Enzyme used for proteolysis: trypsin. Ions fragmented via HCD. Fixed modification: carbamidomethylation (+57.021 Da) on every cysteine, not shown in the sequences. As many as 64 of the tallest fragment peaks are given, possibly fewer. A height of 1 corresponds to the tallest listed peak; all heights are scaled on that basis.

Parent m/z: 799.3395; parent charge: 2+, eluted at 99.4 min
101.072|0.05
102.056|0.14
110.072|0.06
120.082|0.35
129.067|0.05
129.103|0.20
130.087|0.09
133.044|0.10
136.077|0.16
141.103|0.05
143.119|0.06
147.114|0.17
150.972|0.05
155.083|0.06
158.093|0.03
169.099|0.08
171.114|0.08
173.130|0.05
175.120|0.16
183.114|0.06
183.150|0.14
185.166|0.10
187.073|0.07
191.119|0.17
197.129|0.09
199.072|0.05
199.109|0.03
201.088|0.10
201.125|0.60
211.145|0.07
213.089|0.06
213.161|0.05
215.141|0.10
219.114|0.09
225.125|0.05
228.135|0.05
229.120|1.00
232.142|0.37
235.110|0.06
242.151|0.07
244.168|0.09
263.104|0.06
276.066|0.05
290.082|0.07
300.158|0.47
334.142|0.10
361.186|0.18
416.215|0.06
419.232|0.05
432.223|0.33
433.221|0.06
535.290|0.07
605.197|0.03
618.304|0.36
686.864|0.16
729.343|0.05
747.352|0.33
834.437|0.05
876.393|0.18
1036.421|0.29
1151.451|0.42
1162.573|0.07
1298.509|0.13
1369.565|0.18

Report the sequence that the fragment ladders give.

The 2+ precursor at m/z 799.3395 corresponds to a neutral mass of 1596.664 Da.

Stepping through the y ions from the C-terminus, beginning from water plus a proton (19.018):
y1 175.120: +156.102 = R
y2 232.142: +57.022 = G
y3 361.186: +129.044 = E
y4 432.223: +71.037 = A
y5 618.304: +186.081 = W
y6 747.352: +129.048 = E
y7 876.393: +129.041 = a gap consistent with E
y8 1036.421: +160.028 = C(+57.02)
y9 1151.451: +115.030 = D
y10 1298.509: +147.058 = F
y11 1369.565: +71.056 = A
Taking the last y ion from MH+ leaves 228.11 = tentatively D + L/I, or E + V, or M + P, order unknown

b ladder from the N-terminus, baseline proton = 1.007:
b2 229.120: +228.113 = tentatively D + L/I, or E + V, or M + P, order unknown
b3 300.158: +71.038 = A

These singly charged ions give only part of the sequence: <gap 228.113>AFDC<gap 129.041>EWAEGR.

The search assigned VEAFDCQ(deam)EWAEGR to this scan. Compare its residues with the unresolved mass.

- VE: calculated 228.111, observed 228.113
- Q(deam): calculated 129.043, observed 129.041
Total: 1596.651 Da calculated, 1596.664 Da from the precursor.

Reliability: confident, 99%
Peak labels:
175.120  y1
232.142  y2
361.186  y3
432.223  y4
618.304  y5
747.352  y6
876.393  y7
1036.421  y8
1151.451  y9
1298.509  y10
1369.565  y11
229.120  b2
300.158  b3
158.093  y1-NH3
729.343  y6-H2O
201.125  a2
187.073  int EG
191.119  int AF-CO
201.088  int EA
219.114  int AF
235.110  int FD-CO
263.104  int FD
276.066  int DC
290.082  int CQ(deam)
334.142  int AFD
102.056  imm(E)
120.082  imm(F)
133.044  imm(C(cam))